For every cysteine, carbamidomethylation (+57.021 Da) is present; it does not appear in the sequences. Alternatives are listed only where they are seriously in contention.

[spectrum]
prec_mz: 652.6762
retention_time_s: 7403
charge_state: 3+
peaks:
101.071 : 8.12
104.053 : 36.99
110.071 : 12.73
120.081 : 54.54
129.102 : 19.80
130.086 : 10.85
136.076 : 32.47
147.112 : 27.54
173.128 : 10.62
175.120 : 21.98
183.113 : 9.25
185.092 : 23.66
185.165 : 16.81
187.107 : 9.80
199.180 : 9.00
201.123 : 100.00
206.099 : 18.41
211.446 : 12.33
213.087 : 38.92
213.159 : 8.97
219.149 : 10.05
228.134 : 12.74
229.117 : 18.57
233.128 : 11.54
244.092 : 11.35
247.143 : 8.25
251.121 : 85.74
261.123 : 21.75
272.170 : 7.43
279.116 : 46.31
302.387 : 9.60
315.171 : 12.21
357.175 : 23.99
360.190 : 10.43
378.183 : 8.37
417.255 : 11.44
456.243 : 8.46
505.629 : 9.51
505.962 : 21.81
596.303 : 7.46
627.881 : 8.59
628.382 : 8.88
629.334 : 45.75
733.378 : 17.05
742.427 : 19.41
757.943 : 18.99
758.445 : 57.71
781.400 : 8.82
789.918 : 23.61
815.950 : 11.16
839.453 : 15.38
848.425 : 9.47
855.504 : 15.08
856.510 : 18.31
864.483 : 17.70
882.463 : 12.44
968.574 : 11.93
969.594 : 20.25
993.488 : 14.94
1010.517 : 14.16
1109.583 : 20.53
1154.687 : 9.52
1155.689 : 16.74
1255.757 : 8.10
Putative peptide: MFVLNELVQTEKDYVK [very strong, 99%]
Calculated monoisotopic mass: 1955.0074 Da; Mass error: -0.3 ppm; Matched intensity: 39%; Precursor neutral mass: 1955.007 Da; Residues the ladder does not order: M1-F2, N5-L7, E11-V15
Identified fragments: {"251.12": "a2", "120.08": "immonium F", "279.12": "b2", "104.05": "immonium M", "136.08": "immonium Y", "147.11": "y1", "357.18": "int LNE", "789.92": "y13^2", "1109.58": "y9", "129.10": "y1-H2O", "733.38": "y12^2", "839.45": "y14^2", "993.49": "y8-NH3", "1010.52": "y8", "882.46": "y7", "130.09": "y1-NH3", "781.40": "y6", "456.24": "int VLNE", "378.18": "b3", "101.07": "immonium Q"}
Looks chimeric with: DLPDPYVSVLLLPDKNR, 3+, precursor 652.03. Ions: y1 175.12, b2 229.12, y3 417.26, y5 629.33, y6 742.43, y7 855.50, y8 968.57, y10 1154.69

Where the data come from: Organisms in this study: Mus musculus and Rattus norvegicus. Multi-epitope affinity purifications with many antibodies against synaptic proteins, using solubilized mouse brain membranes, were analysed by label-free MS to map trans-synaptic protein networks; IgG and target-knockout APs serve as negative controls. Knockdown of the tetraspanin T178B in cultured neurons tested its role in the Neurexin-T178-PTPR core module. Experimental condition: material: brain membrane fraction; treatment: none (input membranes); method: Q Exactive HF-X, HCD top25. Cleaved with trypsin. Fragmentation method: HCD.